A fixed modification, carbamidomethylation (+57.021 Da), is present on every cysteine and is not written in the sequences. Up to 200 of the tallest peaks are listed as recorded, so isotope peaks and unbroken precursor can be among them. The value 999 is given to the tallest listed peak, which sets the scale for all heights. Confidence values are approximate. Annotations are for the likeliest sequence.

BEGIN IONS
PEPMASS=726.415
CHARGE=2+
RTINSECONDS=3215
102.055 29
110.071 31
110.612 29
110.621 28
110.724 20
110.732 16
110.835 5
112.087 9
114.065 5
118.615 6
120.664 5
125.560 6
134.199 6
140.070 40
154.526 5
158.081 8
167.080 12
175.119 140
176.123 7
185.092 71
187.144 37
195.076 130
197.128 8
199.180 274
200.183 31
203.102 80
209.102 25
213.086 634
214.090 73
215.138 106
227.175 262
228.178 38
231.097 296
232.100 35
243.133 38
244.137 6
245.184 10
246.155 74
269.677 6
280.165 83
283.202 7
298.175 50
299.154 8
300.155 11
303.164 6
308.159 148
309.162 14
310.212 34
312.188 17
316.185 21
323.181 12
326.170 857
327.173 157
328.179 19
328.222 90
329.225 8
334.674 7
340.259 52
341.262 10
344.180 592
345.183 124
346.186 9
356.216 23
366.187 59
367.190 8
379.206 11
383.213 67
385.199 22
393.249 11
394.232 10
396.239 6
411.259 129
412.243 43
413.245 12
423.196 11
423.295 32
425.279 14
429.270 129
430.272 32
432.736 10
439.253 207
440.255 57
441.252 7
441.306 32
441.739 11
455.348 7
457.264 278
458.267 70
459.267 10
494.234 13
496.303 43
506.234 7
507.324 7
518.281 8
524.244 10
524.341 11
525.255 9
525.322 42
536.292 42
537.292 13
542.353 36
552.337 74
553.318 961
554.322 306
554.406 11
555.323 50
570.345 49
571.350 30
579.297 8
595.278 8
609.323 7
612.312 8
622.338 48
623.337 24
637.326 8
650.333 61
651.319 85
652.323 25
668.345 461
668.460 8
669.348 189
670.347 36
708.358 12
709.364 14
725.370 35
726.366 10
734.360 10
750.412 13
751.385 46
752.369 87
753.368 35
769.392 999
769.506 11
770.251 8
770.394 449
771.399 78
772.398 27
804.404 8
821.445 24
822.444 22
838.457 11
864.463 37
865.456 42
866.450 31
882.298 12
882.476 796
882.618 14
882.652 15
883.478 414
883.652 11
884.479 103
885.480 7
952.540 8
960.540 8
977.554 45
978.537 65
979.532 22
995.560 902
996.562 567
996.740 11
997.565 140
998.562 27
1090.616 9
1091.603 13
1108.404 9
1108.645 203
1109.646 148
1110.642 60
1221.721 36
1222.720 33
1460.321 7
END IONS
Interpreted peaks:
| m/z | ion |
|---|---|
| 175.119 | y1 +R |
| 246.155 | y2 +A |
| 383.213 | y3 +H |
| 553.318 | y5 +GL |
| 668.345 | y6 +N[Deamidated] |
| 334.674 | y6²⁺ |
| 769.392 | y7 +T |
| 385.199 | y7²⁺ |
| 882.476 | y8 +I |
| 441.739 | y8²⁺ |
| 995.560 | y9 +L |
| 1108.645 | y10 +I |
| 1221.721 | y11 +L |
| 231.097 | b2 +ET |
| 344.180 | b3 +L |
| 457.264 | b4 +I |
| 570.345 | b5 +L |
| 366.187 | y3-NH3 |
| 536.292 | y5-NH3 |
| 651.319 | y6-NH3 |
| 751.385 | y7-H2O |
| 752.369 | y7-NH3 |
| 864.463 | y8-H2O |
| 865.456 | y8-NH3 |
| 432.736 | y8-H2O²⁺ |
| 977.554 | y9-H2O |
| 978.537 | y9-NH3 |
| 213.086 | b2-H2O |
| 326.170 | b3-H2O |
| 439.253 | b4-H2O |
| 552.337 | b5-H2O |
| 102.055 | a1 |
| 203.102 | a2 |
| 316.185 | a3 |
| 429.270 | a4 |
| 542.353 | a5 |
| 187.144 | int TL-CO |
| 197.128 | int TL-H2O |
| 199.180 | int LI-CO |
| 209.102 | int HA |
| 215.138 | int TL |
| 227.175 | int LI |
| 310.212 | int TLI-H2O |
| 328.222 | int TLI |
| 340.259 | int LIL |
| 379.206 | int GLHA |
| 423.196 | int N[Deamidated]GLH |
| 441.306 | int TLIL |
| 110.071 | immonium H |
| 112.087 | immonium R-NH3 |
| 176.123 | y1 13C |
| 200.183 | int LI-CO 13C |
| 214.090 | b2-H2O 13C |
| 228.178 | int LI 13C |
| 232.100 | b2 13C |
| 327.173 | b3-H2O 13C |
| 328.179 | b3-H2O 13C2 |
| 329.225 | int TLI 13C |
| 341.262 | int LIL 13C |
| 345.183 | b3 13C |
| 346.186 | b3 13C2 |
| 367.190 | y3-NH3 13C |
| 430.272 | a4 13C |
| 440.255 | b4-H2O 13C |
| 458.267 | b4 13C |
| 459.267 | b4 13C2 |
| 537.292 | y5-NH3 13C |
| 554.322 | y5 13C |
| 555.323 | y5 13C2 |
| 571.350 | b5 13C |
| 652.323 | y6-NH3 13C |
| 669.348 | y6 13C |
| 670.347 | y6 13C2 |
| 753.368 | y7-NH3 13C |
| 770.394 | y7 13C |
| 771.399 | y7 13C2 |
| 772.398 | y7 13C3 |
| 883.478 | y8 13C |
| 884.479 | y8 13C2 |
| 885.480 | y8 13C3 |
| 996.562 | y9 13C |
| 997.565 | y9 13C2 |
| 998.562 | y9 13C3 |
| 1109.646 | y10 13C |
| 1110.642 | y10 13C2 |
| 1222.720 | y11 13C |
Leading candidate: ETLILITN[Deamidated]GLHAR - 99%
Molecular formula: C64H110N18O20 | Backbone bonds with an ion: 10 of 12 | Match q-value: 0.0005 | From protein: Hyaluronan and proteoglycan link protein 2 (HAPLN2, Q9GZV7) | Species: Homo sapiens | Precursor neutral mass: 1450.815 Da | Order not fixed by the main ion series: E1-T2, G9-L10

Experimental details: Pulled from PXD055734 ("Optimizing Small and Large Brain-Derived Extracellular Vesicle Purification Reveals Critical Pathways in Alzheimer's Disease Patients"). In terms of species, the sample is from Homo sapiens. The sample: material: brain-derived extracellular vesicles (prefrontal cortex, post-mortem); clinical group: Alzheimer's disease; extract: enriched-small extracellular vesicles; brain dissociation enzyme: papain. The proteins underwent trypsin digestion. Fragmentation by HCD; spectra measured on Q Exactive.